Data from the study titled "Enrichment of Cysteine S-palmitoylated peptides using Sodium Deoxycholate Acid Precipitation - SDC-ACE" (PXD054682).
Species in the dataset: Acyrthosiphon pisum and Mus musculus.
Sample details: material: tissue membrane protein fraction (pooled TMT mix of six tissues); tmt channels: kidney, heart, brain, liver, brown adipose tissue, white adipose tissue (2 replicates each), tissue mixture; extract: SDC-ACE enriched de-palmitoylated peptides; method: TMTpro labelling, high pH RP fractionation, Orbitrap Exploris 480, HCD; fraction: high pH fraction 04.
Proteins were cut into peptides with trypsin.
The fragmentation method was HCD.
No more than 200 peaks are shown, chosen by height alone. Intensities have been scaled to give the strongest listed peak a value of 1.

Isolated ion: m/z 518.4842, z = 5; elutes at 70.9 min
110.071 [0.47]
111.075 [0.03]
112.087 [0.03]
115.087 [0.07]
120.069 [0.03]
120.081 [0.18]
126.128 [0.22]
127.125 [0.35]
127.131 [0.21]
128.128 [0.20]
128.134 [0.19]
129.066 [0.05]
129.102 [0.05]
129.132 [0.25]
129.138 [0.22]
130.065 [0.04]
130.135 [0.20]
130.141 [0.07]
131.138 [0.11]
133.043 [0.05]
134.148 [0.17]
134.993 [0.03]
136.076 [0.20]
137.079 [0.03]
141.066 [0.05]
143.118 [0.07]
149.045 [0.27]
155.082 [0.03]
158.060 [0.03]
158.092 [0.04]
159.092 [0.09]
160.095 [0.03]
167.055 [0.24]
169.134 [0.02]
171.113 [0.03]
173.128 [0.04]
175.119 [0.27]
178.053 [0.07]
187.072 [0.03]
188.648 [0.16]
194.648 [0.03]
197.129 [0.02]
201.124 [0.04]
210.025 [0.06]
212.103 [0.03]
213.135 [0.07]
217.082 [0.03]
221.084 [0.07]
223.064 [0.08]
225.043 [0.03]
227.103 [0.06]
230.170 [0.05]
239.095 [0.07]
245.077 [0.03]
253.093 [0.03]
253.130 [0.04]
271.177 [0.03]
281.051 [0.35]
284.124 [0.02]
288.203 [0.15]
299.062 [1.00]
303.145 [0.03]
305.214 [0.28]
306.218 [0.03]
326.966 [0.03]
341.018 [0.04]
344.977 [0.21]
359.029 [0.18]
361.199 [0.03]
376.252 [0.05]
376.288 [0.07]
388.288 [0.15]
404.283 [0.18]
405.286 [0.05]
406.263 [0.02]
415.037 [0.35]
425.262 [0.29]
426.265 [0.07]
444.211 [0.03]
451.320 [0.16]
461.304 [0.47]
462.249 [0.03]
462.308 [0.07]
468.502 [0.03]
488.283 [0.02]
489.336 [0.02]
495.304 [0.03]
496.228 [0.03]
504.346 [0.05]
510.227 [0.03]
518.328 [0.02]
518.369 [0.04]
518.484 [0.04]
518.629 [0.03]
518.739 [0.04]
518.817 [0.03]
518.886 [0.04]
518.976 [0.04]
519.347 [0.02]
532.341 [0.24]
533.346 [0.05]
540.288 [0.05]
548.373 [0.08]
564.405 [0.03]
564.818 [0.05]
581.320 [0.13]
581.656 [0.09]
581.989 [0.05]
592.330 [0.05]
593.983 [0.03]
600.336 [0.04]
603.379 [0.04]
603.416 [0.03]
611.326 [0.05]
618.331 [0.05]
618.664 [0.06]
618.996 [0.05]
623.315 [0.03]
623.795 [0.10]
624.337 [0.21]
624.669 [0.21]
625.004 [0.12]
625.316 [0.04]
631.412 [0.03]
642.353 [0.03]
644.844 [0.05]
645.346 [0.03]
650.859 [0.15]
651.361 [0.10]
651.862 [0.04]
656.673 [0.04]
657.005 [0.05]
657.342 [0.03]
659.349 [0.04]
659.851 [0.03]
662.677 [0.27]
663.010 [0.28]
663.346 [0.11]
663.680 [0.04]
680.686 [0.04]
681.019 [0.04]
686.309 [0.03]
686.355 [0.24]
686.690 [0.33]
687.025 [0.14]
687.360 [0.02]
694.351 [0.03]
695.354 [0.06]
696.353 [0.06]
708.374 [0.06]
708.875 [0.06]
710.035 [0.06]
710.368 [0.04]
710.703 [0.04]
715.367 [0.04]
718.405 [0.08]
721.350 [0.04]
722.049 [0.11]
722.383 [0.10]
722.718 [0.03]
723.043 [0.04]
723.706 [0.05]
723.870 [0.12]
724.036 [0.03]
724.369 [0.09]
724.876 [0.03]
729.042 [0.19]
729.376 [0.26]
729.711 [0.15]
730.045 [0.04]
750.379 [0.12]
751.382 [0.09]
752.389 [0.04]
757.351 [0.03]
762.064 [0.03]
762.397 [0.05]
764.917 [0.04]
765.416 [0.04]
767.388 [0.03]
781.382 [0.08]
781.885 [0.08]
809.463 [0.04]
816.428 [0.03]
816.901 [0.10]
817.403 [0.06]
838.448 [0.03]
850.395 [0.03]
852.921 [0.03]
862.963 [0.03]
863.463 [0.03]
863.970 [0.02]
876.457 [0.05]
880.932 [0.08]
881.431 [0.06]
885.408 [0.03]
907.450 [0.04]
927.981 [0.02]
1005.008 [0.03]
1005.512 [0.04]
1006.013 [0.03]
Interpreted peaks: 175.12 (y1 +R); 288.20 (y2 +I); 425.26 (y3 +H); 213.14 (y3++); 540.29 (y4 +D); 611.33 (y5 +A); 809.46 (y7 +VV); 564.82 (y9++ +YR); 600.34 (y10++ +A); 650.86 (y11++ +T); 708.37 (y12++ +D); 764.92 (y13++ +I); 581.32 (y15+++ +GR); 624.34 (y16+++ +E); 662.68 (y17+++ +D); 686.36 (y18+++ +A); 710.04 (y19+++ +A); 729.04 (y20+++ +G); 404.28 (b1 +(tmtpro)-V); 461.30 (b2 +G); 532.34 (b3 +A); 603.38 (b4 +A); 718.41 (b5 +D); 644.84 (b10++); 593.98 (b14+++); 722.05 (b18+++); 158.09 (y1-NH3); 271.18 (y2-NH3); 642.35 (y11-NH3++); 862.96 (y15-NH3++); 376.29 (a1); 504.35 (a3); 518.48 (precursor^5); 863.46 (precursor+++); 110.07 (immonium H); 112.09 (immonium R-NH3); 136.08 (immonium Y); 305.21 (whole tag); 126.13 (tag reporter); 127.13 (tag reporter); 127.13 (tag reporter); 128.13 (tag reporter); 128.13 (tag reporter); 129.13 (tag reporter); 129.14 (tag reporter); 130.14 (tag reporter); 130.14 (tag reporter); 131.14 (tag reporter); 134.15 (tag reporter); 111.08 (immonium H 13C); 137.08 (immonium Y 13C); 306.22 (whole tag 13C); 405.29 (b1 13C); 426.27 (y3 13C); 462.31 (b2 13C); 533.35 (b3 13C); 581.66 (y15+++ 13C); 581.99 (y15+++ 13C2); 624.67 (y16+++ 13C); 625.00 (y16+++ 13C2); 645.35 (b10++ 13C); 651.36 (y11++ 13C); 651.86 (y11++ 13C2); 663.01 (y17+++ 13C); 663.35 (y17+++ 13C2); 663.68 (y17+++ 13C3); 686.69 (y18+++ 13C); 687.03 (y18+++ 13C2); 687.36 (y18+++ 13C3); 708.88 (y12++ 13C); 710.37 (y19+++ 13C); 710.70 (y19+++ 13C2); 722.38 (b18+++ 13C); 722.72 (b18+++ 13C2); 729.38 (y20+++ 13C); 729.71 (y20+++ 13C2); 730.05 (y20+++ 13C3); 765.42 (y13++ 13C)
ID: (tmtpro)-VGAADEGRIDTAYRVVADHIR
Match confidence: 99%
Other possibilities: -
Modifications: a TMTpro tag on the N-terminus | Theoretical neutral mass: 2587.3791 Da | Mass error: +2.1 ppm | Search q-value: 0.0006 | Protein: Alanine--tRNA ligase, mitochondrial (Aars2, Q14CH7) | Taxon: Mus musculus | Neutral mass: 2587.385 Da